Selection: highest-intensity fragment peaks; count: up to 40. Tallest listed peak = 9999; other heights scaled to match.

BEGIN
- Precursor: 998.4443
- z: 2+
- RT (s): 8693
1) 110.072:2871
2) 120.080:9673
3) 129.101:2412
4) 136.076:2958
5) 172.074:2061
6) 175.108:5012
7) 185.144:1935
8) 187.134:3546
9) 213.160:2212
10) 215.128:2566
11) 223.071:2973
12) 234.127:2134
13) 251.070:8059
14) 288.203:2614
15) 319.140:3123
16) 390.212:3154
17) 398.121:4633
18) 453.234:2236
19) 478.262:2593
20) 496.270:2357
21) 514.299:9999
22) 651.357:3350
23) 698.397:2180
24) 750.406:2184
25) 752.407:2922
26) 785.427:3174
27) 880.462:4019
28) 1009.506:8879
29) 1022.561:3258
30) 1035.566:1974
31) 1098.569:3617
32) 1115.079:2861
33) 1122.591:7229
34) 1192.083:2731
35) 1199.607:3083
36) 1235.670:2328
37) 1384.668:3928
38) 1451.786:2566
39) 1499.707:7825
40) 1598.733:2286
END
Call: TC[Methylthio]FVDC[Methylthio]LIEQTHPEIR, high, 99%
Theoretical neutral mass: 1994.8722 Da | Cleavages seen: 11 of 15 | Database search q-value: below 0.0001 | Protein's organism: Gallus gallus
Annotated peaks:
110.072: immonium H
120.080: immonium F
288.203: y2
398.121: b3
514.299: y4
651.357: y5
752.407: y6
880.462: y7
1009.506: y8
1122.591: y9
1235.670: y10
1384.668: y11
1499.707: y12

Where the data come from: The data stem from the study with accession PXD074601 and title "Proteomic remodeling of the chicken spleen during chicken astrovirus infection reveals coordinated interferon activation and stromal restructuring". The sample material stems from Gallus gallus. Cleavage enzyme: trypsin. Acquired on Q Exactive.